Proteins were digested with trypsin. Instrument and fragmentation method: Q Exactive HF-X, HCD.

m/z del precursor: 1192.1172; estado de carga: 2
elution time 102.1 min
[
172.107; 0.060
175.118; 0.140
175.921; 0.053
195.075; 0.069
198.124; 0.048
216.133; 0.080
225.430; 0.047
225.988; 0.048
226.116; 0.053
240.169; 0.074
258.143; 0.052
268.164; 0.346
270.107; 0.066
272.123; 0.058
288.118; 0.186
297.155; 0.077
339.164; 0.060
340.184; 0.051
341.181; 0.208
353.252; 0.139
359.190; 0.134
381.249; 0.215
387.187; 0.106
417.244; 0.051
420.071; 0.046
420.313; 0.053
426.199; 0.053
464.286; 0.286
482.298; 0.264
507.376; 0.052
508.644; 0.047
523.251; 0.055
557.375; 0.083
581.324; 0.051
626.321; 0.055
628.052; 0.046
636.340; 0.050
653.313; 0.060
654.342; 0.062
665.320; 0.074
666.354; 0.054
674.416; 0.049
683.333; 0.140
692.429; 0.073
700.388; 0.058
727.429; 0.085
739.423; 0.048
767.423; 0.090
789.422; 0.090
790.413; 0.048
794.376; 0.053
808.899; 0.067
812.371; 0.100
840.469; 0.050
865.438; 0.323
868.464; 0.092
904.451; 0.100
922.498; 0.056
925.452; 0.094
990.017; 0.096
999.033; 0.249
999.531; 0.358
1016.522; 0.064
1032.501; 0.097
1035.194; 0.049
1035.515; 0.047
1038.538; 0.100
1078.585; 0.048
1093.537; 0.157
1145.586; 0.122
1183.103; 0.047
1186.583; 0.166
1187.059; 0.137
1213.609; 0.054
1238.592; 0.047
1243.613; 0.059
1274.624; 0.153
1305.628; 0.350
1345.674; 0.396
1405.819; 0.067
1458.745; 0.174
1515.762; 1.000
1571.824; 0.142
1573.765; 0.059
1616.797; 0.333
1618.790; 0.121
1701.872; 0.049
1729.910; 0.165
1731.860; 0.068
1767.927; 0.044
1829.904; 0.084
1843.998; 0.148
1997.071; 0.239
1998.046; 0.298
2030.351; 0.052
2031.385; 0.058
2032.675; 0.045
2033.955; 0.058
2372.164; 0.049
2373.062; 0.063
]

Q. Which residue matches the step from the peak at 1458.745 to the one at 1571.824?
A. A difference of 113.079 is observed; it matches leucine or isoleucine (L/I), residue mass 113.084.

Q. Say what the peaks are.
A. [(175.12, "y1 +R"), (557.38, "y5"), (789.42, "y7 +CE"), (904.45, "y8 +D"), (1032.50, "y9 +Q"), (1145.59, "y10 +L"), (1274.62, "y11 +E"), (1345.67, "y12 +A"), (1458.75, "y13 +I"), (1571.82, "y14 +L"), (1829.90, "y16 +EE"), (339.16, "b3 +(-17.03)-QNL"), (426.20, "b4 +S"), (683.33, "b6 +KE"), (812.37, "b7 +E"), (925.45, "b8 +L"), (1038.54, "b9 +I"), (1238.59, "b11 +AE"), (665.32, "b6-18"), (794.38, "b7-18"), (1183.10, "precursor-18^2+")]

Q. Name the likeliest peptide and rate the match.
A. (-17.03)-QNLSKEELIAELQDCEGLIVR
Confidence: 0.99
Other candidates: none
Apparently also in the isolation window: ETGVPGLLTPLPDLDGVYELER [z=2] - b3 288.12, b4 387.19, y3 417.24, b7 654.34, b8 767.42, y7 865.44, y9 1093.54, y11 1305.63, y13 1515.76, y14 1616.80